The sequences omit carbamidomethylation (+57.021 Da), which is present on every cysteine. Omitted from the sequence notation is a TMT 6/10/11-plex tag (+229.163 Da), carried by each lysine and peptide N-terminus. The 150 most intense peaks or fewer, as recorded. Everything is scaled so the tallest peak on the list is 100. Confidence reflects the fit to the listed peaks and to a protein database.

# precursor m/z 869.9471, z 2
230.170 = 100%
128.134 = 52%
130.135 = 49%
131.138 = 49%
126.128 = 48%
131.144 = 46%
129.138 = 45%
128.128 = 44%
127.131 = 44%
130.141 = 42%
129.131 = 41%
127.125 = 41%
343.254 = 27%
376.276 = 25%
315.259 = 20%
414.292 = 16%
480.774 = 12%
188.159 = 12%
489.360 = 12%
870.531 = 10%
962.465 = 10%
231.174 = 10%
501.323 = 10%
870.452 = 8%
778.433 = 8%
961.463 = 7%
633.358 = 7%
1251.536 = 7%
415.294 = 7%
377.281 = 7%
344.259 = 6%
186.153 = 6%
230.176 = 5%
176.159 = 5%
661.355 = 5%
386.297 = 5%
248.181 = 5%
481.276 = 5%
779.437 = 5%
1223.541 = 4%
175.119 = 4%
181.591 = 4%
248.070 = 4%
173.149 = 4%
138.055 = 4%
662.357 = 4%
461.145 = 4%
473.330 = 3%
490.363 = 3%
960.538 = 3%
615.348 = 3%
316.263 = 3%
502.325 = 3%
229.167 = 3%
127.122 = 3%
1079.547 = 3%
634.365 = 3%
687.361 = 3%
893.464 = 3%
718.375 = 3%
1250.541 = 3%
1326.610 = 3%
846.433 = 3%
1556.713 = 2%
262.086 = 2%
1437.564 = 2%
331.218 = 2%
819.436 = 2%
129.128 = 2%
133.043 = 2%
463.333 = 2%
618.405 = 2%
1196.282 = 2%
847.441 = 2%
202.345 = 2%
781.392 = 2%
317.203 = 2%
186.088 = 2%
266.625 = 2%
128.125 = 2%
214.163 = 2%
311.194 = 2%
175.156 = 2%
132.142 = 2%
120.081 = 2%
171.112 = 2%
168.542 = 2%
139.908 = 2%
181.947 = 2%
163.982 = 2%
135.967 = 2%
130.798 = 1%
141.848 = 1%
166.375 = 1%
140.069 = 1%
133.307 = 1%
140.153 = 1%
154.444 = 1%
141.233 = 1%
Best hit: LASCGQDCEIK
Confidence: firm, 99%
Modified residues: only the fixed ones | Bonds covered: 10 of 10 | Source protein: WD repeat, SAM and U-box domain-containing protein 1 (Wdsub1, Q5FVN8)
Annotated peaks: {"230.170": "cleaved tag", "128.134": "reporter", "130.135": "reporter", "131.138": "reporter", "126.128": "reporter", "131.144": "reporter", "129.138": "reporter", "128.128": "reporter", "127.131": "reporter", "130.141": "reporter", "129.131": "reporter", "127.125": "reporter", "343.254": "b1", "376.276": "y1", "315.259": "a1", "414.292": "b2", "489.360": "y2", "231.174": "cleaved tag iso1", "501.323": "b3", "778.433": "y4", "961.463": "b7", "633.358": "a4", "415.294": "b2 iso1", "377.281": "y1 iso1", "344.259": "b1 iso1", "661.355": "b4", "386.297": "a2", "779.437": "y4 iso1", "662.357": "b4 iso1", "461.145": "int CGQD", "473.330": "a3", "490.363": "y2 iso1", "316.263": "a1 iso1", "502.325": "b3 iso1", "127.122": "reporter", "634.365": "a4 iso1", "893.464": "y5", "718.375": "b5", "1250.541": "b9", "846.433": "b6", "129.128": "reporter", "133.043": "imm(C(cam))", "618.405": "y3", "847.441": "b6 iso1", "128.125": "reporter", "132.142": "reporter iso1"}

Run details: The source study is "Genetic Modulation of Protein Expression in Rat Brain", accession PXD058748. The sample was sourced from Rattus norvegicus. The sample: material: whole brain. Cleaved with trypsin. The mass spectrometer used was Orbitrap Fusion, with HCD as the fragmentation method.